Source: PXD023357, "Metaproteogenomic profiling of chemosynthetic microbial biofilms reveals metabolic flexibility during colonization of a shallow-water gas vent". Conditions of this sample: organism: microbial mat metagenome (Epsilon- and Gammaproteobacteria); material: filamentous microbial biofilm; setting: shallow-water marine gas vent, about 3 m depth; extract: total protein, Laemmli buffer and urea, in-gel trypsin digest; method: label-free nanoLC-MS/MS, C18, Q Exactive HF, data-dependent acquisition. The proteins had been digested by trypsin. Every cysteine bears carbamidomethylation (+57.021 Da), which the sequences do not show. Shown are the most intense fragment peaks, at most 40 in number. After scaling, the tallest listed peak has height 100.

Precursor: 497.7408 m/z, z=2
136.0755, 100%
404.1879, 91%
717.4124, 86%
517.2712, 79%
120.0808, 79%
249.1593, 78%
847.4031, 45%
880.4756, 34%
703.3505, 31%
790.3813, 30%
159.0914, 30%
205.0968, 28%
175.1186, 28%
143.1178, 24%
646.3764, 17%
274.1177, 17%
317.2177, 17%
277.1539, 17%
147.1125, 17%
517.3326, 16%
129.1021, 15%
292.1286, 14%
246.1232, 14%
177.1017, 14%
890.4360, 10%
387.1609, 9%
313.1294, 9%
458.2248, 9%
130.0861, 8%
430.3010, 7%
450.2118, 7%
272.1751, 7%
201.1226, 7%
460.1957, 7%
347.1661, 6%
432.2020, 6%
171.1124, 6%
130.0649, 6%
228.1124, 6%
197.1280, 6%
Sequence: FGSWIGGDR
Match confidence: 99%
Mods: none; Molecular formula: C45H63N13O13; Precursor mass error: +0.2 ppm; Share of listed intensity explained: 52%; Bond coverage: 7 of 8; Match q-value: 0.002; Order taken from the database: G7-D8
Peak identities: 175.12: y1 +R, 347.17: y3 +GD, 404.19: y4 +G, 517.27: y5 +I, 703.35: y6 +W, 790.38: y7 +S, 847.40: y8 +G, 205.10: b2 +FG, 292.13: b3 +S, 387.16: y4-NH3, 274.12: b3-H2O, 460.20: b4-H2O, 177.10: a2, 143.12: internal-IG-CO, 171.11: internal-IG, 120.08: F immonium, 159.09: W immonium